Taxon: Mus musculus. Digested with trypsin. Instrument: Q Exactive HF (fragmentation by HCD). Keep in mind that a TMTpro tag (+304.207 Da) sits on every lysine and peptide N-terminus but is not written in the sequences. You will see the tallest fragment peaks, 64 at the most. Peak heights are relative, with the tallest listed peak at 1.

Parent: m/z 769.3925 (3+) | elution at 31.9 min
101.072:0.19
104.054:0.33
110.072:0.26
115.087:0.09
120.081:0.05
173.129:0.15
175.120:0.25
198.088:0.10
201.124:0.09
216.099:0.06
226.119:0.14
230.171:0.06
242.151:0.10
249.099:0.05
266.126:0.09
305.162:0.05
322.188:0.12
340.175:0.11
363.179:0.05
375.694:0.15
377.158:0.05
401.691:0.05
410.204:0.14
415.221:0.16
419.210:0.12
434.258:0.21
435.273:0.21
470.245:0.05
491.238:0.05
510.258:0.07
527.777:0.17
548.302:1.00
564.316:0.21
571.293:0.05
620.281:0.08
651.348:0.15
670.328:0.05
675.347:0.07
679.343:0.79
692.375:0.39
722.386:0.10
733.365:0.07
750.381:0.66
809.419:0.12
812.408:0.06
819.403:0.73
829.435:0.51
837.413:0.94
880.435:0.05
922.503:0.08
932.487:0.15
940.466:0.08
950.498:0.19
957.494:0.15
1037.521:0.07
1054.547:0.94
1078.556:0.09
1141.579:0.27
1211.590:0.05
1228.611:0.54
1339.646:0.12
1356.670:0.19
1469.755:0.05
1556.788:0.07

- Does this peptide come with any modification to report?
  No, none to report.

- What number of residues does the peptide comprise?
  17 residues long.

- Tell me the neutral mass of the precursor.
  By the relation M = (m/z − 1.00728) × 3, M is 2305.156 Da.

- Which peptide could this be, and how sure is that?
  ENMASLQSSPQHQELFR
Estimated probability: 99%
Could also be: none close

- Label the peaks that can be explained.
  548.30 (b2), 837.41 (b5), 1054.55 (y8), 679.34 (b3), 819.40 (b5-H2O), 750.38 (b4), 1228.61 (y10), 829.44 (y6), 692.38 (y5), 104.05 (Imm-M), 1141.58 (y9), 110.07 (Imm-H), 175.12 (y1), 434.26 (b1), 435.27 (y3), 564.32 (y4), 950.50 (b6), 101.07 (Imm-Q), 1356.67 (y11), 527.78 (y8^2), 415.22 (y6^2), 651.35 (a3), 957.49 (y7), 932.49 (b6-H2O), 173.13 (SL-CO internal), 226.12 (PQ internal), 322.19 (y2), 809.42 (a5), 1339.65 (y11-NH3), 198.09 (QS-H2O internal), 722.39 (a4), 242.15 (LQ internal), 1078.56 (b7), 266.13 (QH internal), 201.12 (SL internal), 620.28 (PQHQE internal), 940.47 (y7-NH3), 922.50 (a6), 1556.79 (y13), 733.37 (PQHQEL internal), 675.35 (y5-NH3), 1037.52 (y8-NH3), 216.10 (QS internal), 812.41 (y6-NH3), 491.24 (PQHQ internal), 1469.76 (y12), 363.18 (PQH internal), 571.29 (y9^2), 305.16 (y2-NH3), 670.33 (y11-NH3^2), 120.08 (Imm-F), 470.25 (y7-H2O^2), 1211.59 (y10-NH3)

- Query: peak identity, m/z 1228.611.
  The peak at m/z 1228.611 is y10: the last 10 residues (SSPQHQELFR), charge 1+.

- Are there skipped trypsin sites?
  No, none.